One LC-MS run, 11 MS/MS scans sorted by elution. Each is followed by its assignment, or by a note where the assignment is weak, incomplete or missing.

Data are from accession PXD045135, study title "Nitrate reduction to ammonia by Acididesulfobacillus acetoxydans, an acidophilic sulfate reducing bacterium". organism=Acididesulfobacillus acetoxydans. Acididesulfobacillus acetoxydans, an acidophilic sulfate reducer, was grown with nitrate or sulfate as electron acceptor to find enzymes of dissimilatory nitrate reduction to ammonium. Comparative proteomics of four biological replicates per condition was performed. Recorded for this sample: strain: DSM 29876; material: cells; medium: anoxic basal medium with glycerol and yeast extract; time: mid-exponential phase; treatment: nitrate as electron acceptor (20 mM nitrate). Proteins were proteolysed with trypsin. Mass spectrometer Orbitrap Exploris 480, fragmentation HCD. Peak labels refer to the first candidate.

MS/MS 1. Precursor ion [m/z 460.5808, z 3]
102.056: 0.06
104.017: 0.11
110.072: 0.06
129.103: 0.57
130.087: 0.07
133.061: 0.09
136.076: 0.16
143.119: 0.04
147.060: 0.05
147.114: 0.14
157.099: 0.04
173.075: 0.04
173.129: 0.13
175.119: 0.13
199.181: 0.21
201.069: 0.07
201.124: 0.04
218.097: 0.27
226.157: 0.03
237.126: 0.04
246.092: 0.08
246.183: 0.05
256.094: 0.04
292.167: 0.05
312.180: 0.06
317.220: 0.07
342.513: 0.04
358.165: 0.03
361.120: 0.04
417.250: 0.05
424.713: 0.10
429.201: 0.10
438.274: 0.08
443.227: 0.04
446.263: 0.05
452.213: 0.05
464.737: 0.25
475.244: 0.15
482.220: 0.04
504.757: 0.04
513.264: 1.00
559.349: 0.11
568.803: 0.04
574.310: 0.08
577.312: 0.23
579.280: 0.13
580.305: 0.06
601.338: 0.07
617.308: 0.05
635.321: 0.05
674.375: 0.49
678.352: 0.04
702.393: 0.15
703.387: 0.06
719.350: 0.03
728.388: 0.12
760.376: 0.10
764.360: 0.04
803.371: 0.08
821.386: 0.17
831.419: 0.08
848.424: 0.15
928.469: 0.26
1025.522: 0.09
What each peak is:
| m/z | ion |
|---|---|
| 147.114 | y1 |
| 438.274 | y3 |
| 601.338 | y4 |
| 702.393 | y5 |
| 292.167 | b2 |
| 579.280 | b5 |
| 678.352 | b6 |
| 129.103 | y1-H2O |
| 130.087 | y1-NH3 |
| 136.076 | Imm-Y |
Match: KYTDAVTYYKK
Certainty: highly likely, 90%
Bonds covered: 6 of 10; Protein's organism: Acididesulfobacillus acetoxydans; Observed mass: 1378.721 Da; Order taken from the database: K1-Y2, T3-A5, Y9-K10
Apparently also in the isolation window: IIKPPAGEVYHR [z=3] - y1 175.119, y2 312.180, y3 475.244, y4 574.310, y6 760.376, y7 831.419, y8 928.469, y9 1025.522

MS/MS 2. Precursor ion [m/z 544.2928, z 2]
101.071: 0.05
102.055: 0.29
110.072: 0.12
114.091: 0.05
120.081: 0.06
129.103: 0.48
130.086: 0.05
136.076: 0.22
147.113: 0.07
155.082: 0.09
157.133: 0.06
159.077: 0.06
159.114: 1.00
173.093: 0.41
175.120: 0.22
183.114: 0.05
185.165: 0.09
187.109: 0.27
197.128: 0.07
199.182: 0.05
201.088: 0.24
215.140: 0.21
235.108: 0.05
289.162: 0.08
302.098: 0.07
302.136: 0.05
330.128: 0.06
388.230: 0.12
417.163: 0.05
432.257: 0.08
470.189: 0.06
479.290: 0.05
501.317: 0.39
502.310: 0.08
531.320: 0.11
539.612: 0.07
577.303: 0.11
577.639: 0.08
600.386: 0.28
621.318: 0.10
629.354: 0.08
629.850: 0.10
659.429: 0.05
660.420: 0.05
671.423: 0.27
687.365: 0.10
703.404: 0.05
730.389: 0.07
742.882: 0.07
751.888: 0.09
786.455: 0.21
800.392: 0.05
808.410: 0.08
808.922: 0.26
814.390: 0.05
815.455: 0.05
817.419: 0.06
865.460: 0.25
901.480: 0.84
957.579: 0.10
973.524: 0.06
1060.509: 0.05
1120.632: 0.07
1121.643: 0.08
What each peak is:
| m/z | ion |
|---|---|
| 175.120 | y1 |
| 289.162 | y2 |
| 388.230 | y3 |
| 501.317 | y4 |
| 600.386 | y5 |
| 671.423 | y6 |
| 786.455 | y7 |
| 901.480 | y8 |
| 187.109 | b2 |
| 302.136 | b3 |
| 417.163 | b4 |
| 470.189 | b5-H2O |
| 159.114 | a2 |
| 302.098 | int. DDA |
Match: SVDDAVLVNR
Certainty: almost certain, 99%
Bonds covered: 8 of 9; Protein's organism: Acididesulfobacillus acetoxydans; Observed mass: 1086.571 Da; Order taken from the database: S1-V2

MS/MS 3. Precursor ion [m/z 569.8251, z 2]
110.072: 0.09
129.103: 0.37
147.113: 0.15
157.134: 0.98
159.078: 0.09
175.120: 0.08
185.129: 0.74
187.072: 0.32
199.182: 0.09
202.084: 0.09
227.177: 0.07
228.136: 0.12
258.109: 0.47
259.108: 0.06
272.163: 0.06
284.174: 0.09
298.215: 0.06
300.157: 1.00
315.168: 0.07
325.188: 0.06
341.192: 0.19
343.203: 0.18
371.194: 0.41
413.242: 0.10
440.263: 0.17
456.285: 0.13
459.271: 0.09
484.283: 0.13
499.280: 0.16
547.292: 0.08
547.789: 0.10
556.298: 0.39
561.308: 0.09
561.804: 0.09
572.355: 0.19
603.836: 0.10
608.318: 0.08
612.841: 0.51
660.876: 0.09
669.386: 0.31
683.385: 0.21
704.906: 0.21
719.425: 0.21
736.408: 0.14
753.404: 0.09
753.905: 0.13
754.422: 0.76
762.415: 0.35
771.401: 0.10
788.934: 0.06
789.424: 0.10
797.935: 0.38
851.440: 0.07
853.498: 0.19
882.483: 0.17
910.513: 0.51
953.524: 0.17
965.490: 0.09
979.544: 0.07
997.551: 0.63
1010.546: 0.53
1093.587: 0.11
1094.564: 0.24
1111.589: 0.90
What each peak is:
| m/z | ion |
|---|---|
| 175.120 | y1 |
| 459.271 | y4 |
| 572.355 | y5 |
| 719.425 | y6 |
| 882.483 | y7 |
| 953.524 | y8 |
| 1010.546 | y9 |
| 561.308 | prec-NH3^2 |
Match: KGAYFINVAR
Certainty: highly likely, 90%
Bonds covered: 7 of 9; Protein's organism: Acididesulfobacillus acetoxydans; Observed mass: 1137.636 Da; Order taken from the database: N7-A9
Apparently also in the isolation window: IADALLNSGVADKVGHK [z=3] - y1 147.113, b2 185.129, y2 284.174, b3 300.157, b4 371.194, y4 440.263, b5 484.283, y6 683.385, y7 754.422, y8 853.498, y9 910.513, y10 997.551, y11 1111.589

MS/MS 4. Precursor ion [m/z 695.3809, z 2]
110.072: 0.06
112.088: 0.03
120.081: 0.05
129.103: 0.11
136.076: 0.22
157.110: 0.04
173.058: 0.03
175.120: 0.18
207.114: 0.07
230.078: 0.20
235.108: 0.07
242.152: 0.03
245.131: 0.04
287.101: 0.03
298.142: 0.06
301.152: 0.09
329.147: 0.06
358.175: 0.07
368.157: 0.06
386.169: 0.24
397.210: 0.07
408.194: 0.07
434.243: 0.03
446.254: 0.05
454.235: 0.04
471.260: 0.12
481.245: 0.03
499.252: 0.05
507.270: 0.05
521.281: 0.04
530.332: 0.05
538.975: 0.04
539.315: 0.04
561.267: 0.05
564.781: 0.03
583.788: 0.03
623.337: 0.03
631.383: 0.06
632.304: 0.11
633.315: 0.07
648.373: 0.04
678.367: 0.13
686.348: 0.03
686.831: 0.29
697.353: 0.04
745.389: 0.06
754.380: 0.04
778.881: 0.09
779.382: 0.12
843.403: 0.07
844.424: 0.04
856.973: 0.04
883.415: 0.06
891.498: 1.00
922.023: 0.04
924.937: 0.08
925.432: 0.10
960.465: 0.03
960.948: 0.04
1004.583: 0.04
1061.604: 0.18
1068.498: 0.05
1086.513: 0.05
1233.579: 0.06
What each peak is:
| m/z | ion |
|---|---|
| 530.332 | y5 |
| 631.383 | y6 |
| 891.498 | y8 |
| 446.254 | y8^2 |
| 1004.583 | y9 |
| 1061.604 | y10 |
| 173.058 | b2 |
| 230.078 | b3 |
| 329.147 | b4 |
| 386.169 | b5 |
| 499.252 | b6 |
| 129.103 | y1-H2O |
| 368.157 | b5-H2O |
| 481.245 | b6-H2O |
| 301.152 | a4 |
| 358.175 | a5 |
| 471.260 | a6 |
| 561.267 | int. PYTAQ |
| 632.304 | int. PYTAQA |
| 136.076 | Imm-Y |
Match: DGGVGIPYTAQAIK
Certainty: almost certain, 99%
Bonds covered: 7 of 13; Protein's organism: Acididesulfobacillus acetoxydans; Observed mass: 1388.747 Da; Order taken from the database: D1-G2, P7-Y8, A10-K14
Apparently also in the isolation window: RFYGVMEGQFR [z=2] - y1 175.120, y4 507.270, b5 623.337, b7 883.415, b9 1068.498, y9 1086.513, y10 1233.579

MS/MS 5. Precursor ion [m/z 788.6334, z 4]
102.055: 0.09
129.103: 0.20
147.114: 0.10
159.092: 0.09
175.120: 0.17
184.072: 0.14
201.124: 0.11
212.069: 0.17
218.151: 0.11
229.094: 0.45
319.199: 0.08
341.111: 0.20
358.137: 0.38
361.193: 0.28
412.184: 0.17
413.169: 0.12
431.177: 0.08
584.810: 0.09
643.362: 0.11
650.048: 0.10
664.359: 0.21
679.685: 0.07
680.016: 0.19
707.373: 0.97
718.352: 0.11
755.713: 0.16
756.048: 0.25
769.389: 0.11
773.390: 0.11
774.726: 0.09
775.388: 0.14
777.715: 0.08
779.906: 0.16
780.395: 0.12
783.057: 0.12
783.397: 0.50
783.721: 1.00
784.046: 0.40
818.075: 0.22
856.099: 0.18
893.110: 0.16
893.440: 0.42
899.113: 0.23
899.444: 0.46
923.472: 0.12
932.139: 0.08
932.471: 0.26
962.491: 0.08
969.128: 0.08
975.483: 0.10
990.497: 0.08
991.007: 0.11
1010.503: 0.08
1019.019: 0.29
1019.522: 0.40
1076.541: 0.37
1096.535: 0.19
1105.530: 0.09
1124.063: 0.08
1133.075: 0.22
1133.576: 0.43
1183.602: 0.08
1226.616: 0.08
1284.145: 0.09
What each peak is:
| m/z | ion |
|---|---|
| 147.114 | y1 |
| 218.151 | y2 |
| 319.199 | y3 |
| 584.810 | y10^2 |
| 773.390 | y13^2 |
| 990.497 | y17^2 |
| 1019.019 | y18^2 |
| 679.685 | y18^3 |
| 1076.541 | y19^2 |
| 1133.075 | y20^2 |
| 755.713 | y20^3 |
| 856.099 | y23^3 |
| 899.113 | y24^3 |
| 932.139 | y25^3 |
| 229.094 | b2 |
| 358.137 | b3 |
| 129.103 | y1-H2O |
| 201.124 | y2-NH3 |
| 1010.503 | y18-NH3^2 |
| 1124.063 | y20-H2O^2 |
| 212.069 | b2-NH3 |
| 341.111 | b3-NH3 |
| 431.177 | int. VEDS |
| 102.055 | Imm-E |
| 756.048 | y20^3+i |
| 899.444 | y24^3+i |
| 932.471 | y25^3+i |
| 991.007 | y17^2+i |
| 1019.522 | y18^2+i |
| 1133.576 | y20^2+i |
Match: NNEVEDSVIDGPHSIVYDEAENRIHTAK
Certainty: highly likely, 90%
Bonds covered: 13 of 27; Protein's organism: Acididesulfobacillus acetoxydans; Observed mass: 3150.504 Da; Order taken from the database: D6-V8, P12-I15, V16-D18, E19-H25

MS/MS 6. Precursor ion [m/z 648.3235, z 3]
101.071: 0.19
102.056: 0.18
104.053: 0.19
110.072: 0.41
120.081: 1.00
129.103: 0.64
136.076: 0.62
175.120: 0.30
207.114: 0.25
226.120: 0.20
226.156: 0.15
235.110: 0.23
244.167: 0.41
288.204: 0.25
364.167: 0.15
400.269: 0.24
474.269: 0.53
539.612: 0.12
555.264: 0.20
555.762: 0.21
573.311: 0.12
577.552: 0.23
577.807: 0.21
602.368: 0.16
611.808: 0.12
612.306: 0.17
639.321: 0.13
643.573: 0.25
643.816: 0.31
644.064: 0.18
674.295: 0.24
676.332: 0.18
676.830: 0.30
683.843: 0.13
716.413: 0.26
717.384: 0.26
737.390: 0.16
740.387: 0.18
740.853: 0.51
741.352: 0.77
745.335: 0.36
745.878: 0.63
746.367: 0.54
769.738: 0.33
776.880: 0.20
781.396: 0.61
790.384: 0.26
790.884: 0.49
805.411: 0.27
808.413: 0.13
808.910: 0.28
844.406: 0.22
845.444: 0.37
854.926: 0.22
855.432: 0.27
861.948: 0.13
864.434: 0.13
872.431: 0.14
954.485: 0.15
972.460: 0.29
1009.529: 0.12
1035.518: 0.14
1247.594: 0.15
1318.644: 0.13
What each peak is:
| m/z | ion |
|---|---|
| 244.167 | y2 |
| 745.878 | y15^2 |
| 781.396 | y16^2 |
| 854.926 | y17^2 |
| 235.110 | b2 |
| 129.103 | y1-H2O |
| 226.156 | y2-H2O |
| 577.807 | y11-H2O^2 |
| 364.167 | b3-H2O |
| 776.880 | b16-H2O^2 |
| 207.114 | a2 |
| 102.056 | Imm-E |
| 104.053 | Imm-M |
| 120.081 | Imm-F |
| 855.432 | y17^2+i |
Match: FSFAGGGFVMARPSGTEPK
Certainty: about even, 60%
Competing matches: other [about even, 40%]
Observed mass: 1941.949 Da
Apparently also in the isolation window: RAGEMEAVQHLEEVYENKGEIR [z=4] - y1 175.120, y2 288.204, y4 474.269, y5 602.368, b6 674.295, y6 716.413, b7 745.335, b8 844.406, b9 972.460

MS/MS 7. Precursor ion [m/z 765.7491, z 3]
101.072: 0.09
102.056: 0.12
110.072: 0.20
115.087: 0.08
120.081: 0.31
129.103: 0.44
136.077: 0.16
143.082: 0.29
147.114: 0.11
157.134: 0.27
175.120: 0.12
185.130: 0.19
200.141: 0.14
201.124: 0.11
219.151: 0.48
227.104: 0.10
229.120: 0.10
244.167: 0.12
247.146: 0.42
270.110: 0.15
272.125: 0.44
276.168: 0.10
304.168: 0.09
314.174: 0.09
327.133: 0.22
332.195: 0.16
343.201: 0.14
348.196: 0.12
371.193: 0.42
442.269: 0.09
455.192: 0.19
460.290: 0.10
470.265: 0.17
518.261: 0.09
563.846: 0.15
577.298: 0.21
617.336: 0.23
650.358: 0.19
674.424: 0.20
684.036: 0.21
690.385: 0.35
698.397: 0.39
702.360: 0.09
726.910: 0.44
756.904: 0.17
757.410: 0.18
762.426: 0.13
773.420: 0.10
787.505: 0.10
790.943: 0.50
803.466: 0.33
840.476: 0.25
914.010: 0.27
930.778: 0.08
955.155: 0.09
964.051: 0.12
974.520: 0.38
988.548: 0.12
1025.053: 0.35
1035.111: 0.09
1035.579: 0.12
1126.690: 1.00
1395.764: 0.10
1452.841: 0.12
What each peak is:
| m/z | ion |
|---|---|
| 175.120 | y1 |
| 276.168 | y2 |
| 577.298 | y5 |
| 690.385 | y6 |
| 803.466 | y7 |
| 974.520 | y16^2 |
| 1025.053 | y17^2 |
| 247.146 | b2 |
| 348.196 | b3 |
| 219.151 | a2 |
| 101.072 | Imm-Q |
| 102.056 | Imm-E |
| 120.081 | Imm-F |
| 136.077 | Imm-Y |
Match: FVTPELKEYEQKILTAETR
Certainty: highly likely, 90%
Bonds covered: 7 of 18; Protein's organism: Acididesulfobacillus acetoxydans; Observed mass: 2294.225 Da; Order taken from the database: F1-V2, P4-K12, T15-E17
Apparently also in the isolation window: AAEVVFVGAGPGDPELITLKGQK [z=3] - b2 143.082, y1 147.114, b3 272.125, y3 332.195, b4 371.193, y4 460.290, b5 470.265, b6 617.336, y6 674.424, b8 773.420, y7 787.505, y10 1126.690

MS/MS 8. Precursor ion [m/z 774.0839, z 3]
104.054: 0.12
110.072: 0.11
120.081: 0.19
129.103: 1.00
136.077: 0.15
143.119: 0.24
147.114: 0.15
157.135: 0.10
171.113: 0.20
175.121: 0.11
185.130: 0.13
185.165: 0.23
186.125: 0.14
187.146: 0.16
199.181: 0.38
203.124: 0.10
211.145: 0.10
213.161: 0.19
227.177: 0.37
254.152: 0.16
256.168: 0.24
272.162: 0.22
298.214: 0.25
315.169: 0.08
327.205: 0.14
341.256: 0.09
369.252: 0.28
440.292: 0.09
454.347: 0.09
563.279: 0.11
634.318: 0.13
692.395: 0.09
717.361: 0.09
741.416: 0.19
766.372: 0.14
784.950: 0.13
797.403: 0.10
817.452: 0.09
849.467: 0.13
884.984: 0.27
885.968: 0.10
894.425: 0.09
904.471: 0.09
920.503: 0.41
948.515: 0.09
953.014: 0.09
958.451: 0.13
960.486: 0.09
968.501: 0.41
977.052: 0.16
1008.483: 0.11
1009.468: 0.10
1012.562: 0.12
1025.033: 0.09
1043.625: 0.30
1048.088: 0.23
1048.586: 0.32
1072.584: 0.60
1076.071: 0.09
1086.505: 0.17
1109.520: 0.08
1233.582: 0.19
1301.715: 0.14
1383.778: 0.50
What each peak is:
| m/z | ion |
|---|---|
| 175.121 | y1 |
| 741.416 | y7 |
| 1072.584 | y10 |
| 1301.715 | y12 |
| 904.471 | y16^2 |
| 968.501 | y18^2 |
| 1025.033 | y19^2 |
| 171.113 | b2 |
| 272.162 | b3 |
| 254.152 | b3-H2O |
| 143.119 | a2 |
| 327.205 | int. TKP |
| 440.292 | int. ITKP |
| 120.081 | Imm-F |
| 136.077 | Imm-Y |
Match: GLTLGADDYITKPFSPGELVAR
Certainty: highly likely, 90%
Bonds covered: 8 of 21; Protein's organism: Acididesulfobacillus acetoxydans; Observed mass: 2319.230 Da; Order taken from the database: G1-L2, G5-A6, D7-I10, T11-K12, P13-S15, P16-A21
Apparently also in the isolation window: LLAALAAEGKPQDPLFQQIVAK [z=3] - y1 147.114, b2 227.177, b3 298.214, b4 369.252, y9 1043.625, y12 1383.778

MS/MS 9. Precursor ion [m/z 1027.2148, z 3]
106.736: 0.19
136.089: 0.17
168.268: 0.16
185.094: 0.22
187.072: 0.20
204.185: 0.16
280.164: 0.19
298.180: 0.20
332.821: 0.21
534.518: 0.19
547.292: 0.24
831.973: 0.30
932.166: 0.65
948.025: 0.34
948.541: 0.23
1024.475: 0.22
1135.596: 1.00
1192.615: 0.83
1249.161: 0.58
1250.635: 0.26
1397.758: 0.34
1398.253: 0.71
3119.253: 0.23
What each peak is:
| m/z | ion |
|---|---|
| 948.025 | y17^2 |
| 1135.596 | y20^2 |
| 1192.615 | y21^2 |
| 1249.161 | y22^2 |
| 1397.758 | y25^2 |
| 932.166 | y25^3 |
| 187.072 | b2 |
| 185.094 | int. PS |
| 298.180 | int. PSI |
| 1398.253 | y25^2+i |
Match: EGVPSIINPYDAHALEEAIRLRDKMGGK
Certainty: about even, 60%
Competing matches: other [about even, 40%]
Observed mass: 3078.623 Da

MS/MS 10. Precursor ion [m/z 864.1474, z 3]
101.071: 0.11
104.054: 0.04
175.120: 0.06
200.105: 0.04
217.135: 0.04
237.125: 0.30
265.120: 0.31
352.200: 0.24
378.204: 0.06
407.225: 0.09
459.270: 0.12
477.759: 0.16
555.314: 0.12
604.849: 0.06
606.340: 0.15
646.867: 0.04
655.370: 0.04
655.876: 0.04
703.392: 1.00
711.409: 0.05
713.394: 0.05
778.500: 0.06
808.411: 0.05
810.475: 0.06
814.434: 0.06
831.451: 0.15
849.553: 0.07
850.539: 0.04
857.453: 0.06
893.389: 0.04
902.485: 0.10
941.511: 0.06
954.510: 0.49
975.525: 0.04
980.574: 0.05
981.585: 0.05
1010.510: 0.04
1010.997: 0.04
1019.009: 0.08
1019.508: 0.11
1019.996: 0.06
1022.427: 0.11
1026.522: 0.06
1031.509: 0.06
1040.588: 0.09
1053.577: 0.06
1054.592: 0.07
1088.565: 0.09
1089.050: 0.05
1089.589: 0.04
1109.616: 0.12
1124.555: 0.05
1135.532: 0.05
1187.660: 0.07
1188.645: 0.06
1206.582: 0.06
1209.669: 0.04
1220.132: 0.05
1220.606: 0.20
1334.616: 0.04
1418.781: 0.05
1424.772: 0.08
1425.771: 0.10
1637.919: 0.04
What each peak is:
| m/z | ion |
|---|---|
| 857.453 | y7 |
| 954.510 | y8 |
| 477.759 | y8^2 |
| 1053.577 | y9 |
| 778.500 | b7 |
| 980.574 | b9 |
| 1109.616 | b10 |
| 555.314 | b10^2 |
| 604.849 | b11^2 |
| 655.370 | b12^2 |
| 1424.772 | b13 |
| 646.867 | b12-NH3^2 |
| 104.054 | Imm-M |
| 655.876 | b12^2+i |
| 981.585 | b9+i |
| 1425.771 | b13+i |
Match: VVNRPVIAMEVTDIVPPWNEAIK
Certainty: highly likely, 90%
Bonds covered: 9 of 22; Protein's organism: Acididesulfobacillus acetoxydans; Observed mass: 2589.420 Da; Order taken from the database: V1-I7, A8-M9, P17-K23
Apparently also in the isolation window: TYLPGLSKDIVMVPLMHDSPDELAQPFGQVR [z=4] - y1 175.120, b2 265.120, b3 378.204, y4 459.270, y5 606.340, y6 703.392, y7 831.451, y8 902.485, b9 975.525

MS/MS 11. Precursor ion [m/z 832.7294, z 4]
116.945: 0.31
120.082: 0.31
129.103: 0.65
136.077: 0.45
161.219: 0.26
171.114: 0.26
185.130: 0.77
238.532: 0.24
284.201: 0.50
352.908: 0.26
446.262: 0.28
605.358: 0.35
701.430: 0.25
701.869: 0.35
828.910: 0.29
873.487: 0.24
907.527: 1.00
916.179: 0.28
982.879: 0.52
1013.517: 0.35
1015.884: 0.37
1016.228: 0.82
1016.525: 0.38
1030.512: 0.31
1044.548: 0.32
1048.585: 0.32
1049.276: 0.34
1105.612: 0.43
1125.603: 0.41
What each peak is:
| m/z | ion |
|---|---|
| 446.262 | y4 |
| 701.430 | y7 |
| 1048.585 | y10 |
| 1105.612 | y11 |
| 907.527 | y17^2 |
| 605.358 | y17^3 |
| 185.130 | b2 |
| 284.201 | b3 |
| 1125.603 | b11 |
| 129.103 | y1-H2O |
| 171.114 | int. AV |
| 136.077 | Imm-Y |
Match: LAVVGGDDREIYLIPELQKLGAYIVGVGLEK
Certainty: highly likely, 90%
Bonds covered: 8 of 30; Protein's organism: Acididesulfobacillus acetoxydans; Observed mass: 3326.888 Da; Order taken from the database: L1-A2, V4-I11, Y12-I14, P15-L20, A22-I24, V25-V27, G28-K31